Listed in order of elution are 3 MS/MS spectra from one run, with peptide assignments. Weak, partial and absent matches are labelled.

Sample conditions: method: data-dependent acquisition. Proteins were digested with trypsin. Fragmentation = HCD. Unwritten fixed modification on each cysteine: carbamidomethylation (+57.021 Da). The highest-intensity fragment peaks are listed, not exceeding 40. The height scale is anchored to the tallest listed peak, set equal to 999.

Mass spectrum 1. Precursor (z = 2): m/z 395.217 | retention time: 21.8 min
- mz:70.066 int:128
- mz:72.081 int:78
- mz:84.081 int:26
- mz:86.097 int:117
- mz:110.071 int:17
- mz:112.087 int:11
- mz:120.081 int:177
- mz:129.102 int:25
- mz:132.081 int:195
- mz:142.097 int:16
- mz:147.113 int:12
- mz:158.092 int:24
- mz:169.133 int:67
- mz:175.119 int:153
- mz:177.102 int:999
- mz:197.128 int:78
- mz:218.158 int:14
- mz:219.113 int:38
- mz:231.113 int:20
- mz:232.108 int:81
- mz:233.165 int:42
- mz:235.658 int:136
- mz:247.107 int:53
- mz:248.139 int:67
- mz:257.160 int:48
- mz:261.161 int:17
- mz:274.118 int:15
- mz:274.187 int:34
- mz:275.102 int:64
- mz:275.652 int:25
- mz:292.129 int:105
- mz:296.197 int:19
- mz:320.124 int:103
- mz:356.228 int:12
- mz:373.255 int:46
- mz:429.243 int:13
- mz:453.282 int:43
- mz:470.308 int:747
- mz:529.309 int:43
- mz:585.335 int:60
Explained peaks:
m/z 175.12: y1
m/z 274.19: y2
m/z 373.26: y3
m/z 470.31: y4
m/z 235.66: y4(2+)
m/z 320.12: b3
m/z 158.09: y1-NH3
m/z 257.16: y2-NH3
m/z 356.23: y3-NH3
m/z 453.28: y4-NH3
m/z 292.13: a3
m/z 169.13: internal-PV-CO
m/z 197.13: internal-PV
m/z 296.20: internal-PVV
m/z 70.07: immonium P
m/z 72.08: immonium V
m/z 112.09: immonium R-NH3
Proposed sequence: STMPVVR 70%

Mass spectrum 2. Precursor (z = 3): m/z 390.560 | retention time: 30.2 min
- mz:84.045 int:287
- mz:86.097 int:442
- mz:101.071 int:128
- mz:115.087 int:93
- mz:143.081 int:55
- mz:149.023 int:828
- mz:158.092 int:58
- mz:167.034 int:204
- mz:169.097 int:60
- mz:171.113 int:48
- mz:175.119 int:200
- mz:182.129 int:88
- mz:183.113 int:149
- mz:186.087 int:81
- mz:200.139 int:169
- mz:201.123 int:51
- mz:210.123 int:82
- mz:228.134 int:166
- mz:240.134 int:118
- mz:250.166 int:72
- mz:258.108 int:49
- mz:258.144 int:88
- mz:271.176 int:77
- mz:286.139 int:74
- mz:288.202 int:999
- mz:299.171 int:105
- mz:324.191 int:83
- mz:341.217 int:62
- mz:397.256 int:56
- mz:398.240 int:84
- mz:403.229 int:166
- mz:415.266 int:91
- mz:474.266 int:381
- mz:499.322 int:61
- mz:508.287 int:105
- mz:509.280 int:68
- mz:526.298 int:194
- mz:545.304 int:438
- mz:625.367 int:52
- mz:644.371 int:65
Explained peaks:
m/z 175.12: y1
m/z 288.20: y2
m/z 403.23: y3
m/z 474.27: y4
m/z 545.30: y5
m/z 644.37: y6
m/z 228.13: b2
m/z 341.22: b3
m/z 398.24: b4
m/z 526.30: b5
m/z 625.37: b6
m/z 158.09: y1-NH3
m/z 271.18: y2-NH3
m/z 210.12: b2-H2O
m/z 324.19: b3-NH3
m/z 508.29: b5-H2O
m/z 101.07: a1
m/z 200.14: a2
m/z 115.09: internal-AA-CO
m/z 143.08: internal-AA
m/z 171.11: internal-IG
m/z 186.09: internal-GQ
m/z 258.11: internal-AAD
m/z 299.17: internal-IGQ
m/z 84.05: immonium Q-NH3
m/z 86.10: immonium L/I
Proposed sequence: QVIGQVAADLR 99%
Intensity explained: 70%

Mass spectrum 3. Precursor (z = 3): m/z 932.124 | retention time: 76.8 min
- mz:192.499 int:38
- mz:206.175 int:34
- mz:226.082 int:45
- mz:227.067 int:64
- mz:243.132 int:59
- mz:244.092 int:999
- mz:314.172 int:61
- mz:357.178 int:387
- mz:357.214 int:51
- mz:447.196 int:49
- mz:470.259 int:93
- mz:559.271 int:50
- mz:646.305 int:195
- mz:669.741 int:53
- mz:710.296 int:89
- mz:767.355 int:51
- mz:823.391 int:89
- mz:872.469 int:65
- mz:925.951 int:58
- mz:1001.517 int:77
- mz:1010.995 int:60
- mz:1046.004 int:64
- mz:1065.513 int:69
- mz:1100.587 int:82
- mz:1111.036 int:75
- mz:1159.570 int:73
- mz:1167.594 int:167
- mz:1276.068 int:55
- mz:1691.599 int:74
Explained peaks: none
Proposed sequence: unidentified